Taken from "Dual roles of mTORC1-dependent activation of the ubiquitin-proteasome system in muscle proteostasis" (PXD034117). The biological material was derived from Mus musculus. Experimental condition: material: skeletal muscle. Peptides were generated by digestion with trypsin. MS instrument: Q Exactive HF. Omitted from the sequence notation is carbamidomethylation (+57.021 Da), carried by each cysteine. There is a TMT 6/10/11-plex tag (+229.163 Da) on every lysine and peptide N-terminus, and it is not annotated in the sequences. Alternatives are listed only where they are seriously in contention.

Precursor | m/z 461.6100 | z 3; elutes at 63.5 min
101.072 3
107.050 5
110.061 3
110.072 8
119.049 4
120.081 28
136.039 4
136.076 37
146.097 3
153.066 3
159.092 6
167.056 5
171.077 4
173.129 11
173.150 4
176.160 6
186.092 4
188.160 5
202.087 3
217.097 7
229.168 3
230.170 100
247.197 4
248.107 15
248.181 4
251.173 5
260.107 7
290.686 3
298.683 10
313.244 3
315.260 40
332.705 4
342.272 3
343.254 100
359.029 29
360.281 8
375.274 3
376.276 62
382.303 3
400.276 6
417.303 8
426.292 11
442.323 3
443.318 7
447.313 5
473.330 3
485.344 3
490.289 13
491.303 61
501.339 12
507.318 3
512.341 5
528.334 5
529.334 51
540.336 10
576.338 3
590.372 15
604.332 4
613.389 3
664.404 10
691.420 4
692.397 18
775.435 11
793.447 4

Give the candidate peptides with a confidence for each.
1) LWYTVDK, confident

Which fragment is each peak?
imm. Y	136.076
imm. W	159.092
cleaved tag	230.170
a1	315.260
b1	343.254
y1	376.276
y2	491.303
a2	501.339
b2	529.334
y3	590.372
a3	664.404
y4	691.420
b3	692.397
b4-H2O	775.435
b4	793.447

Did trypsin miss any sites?
Missed cleavages: none.